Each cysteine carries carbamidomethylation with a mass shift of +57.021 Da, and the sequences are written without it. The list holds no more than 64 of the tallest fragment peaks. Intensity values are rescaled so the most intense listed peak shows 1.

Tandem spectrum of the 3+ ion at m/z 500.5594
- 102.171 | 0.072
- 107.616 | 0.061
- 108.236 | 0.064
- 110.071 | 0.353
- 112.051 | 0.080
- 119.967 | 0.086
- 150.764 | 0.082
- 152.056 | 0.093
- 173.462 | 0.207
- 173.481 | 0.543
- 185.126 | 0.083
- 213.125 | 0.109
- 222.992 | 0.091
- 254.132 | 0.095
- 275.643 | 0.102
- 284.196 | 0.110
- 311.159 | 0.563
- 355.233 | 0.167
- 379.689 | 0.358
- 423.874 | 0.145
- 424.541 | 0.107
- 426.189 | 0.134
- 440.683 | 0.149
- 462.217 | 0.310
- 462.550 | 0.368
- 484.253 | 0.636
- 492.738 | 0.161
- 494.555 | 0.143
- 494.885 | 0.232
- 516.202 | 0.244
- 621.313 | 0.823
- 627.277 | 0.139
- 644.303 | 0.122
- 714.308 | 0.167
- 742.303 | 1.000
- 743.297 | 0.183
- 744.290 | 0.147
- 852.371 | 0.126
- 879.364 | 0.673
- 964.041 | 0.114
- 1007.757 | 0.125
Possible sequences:
* DDREPEHHDRPP: 0.90
Modified residues: none
Calculated mass: 1498.6549 Da
Precursor error: +1.0 ppm
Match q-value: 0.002
Protein: Carboxypeptidase (cpy1, B6JZ44)
Protein positions: 153-164
Taxon: Schizosaccharomyces japonicus
Specificity: one end was not made by the enzyme
Fragment matches: b6 742.303, y5 621.313, b7 879.364, y4 484.253, y5++ 311.159, y11+++ isotope 462.550, y6++ 379.689, immonium H 110.071, y11+++ 462.217, b4 516.202, precursor-NH3+++ 494.885, a6 714.308, y8++ 492.738, y10+++ 423.874, precursor-H2O+++ 494.555, y2 213.125

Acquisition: Species: Schizosaccharomyces japonicus. The study asks which proteins stably or transiently associate with the nuclear poly(A)-binding protein Pab2 in fission yeast Schizosaccharomyces japonicus, as part of work on Pab2's role in centromeric heterochromatin. Biotinylated proteins from a strain expressing Pab2-TurboID were compared with those from the untagged parental strain. Recorded for this sample: material: vegetative cells; genotype: parental strain (untagged); treatment: no bait (parental control); extract: streptavidin enrichment of biotinylated proteins. Enzyme used for proteolysis: trypsin. Fragmentation was carried out by HCD, with Orbitrap Fusion as the instrument.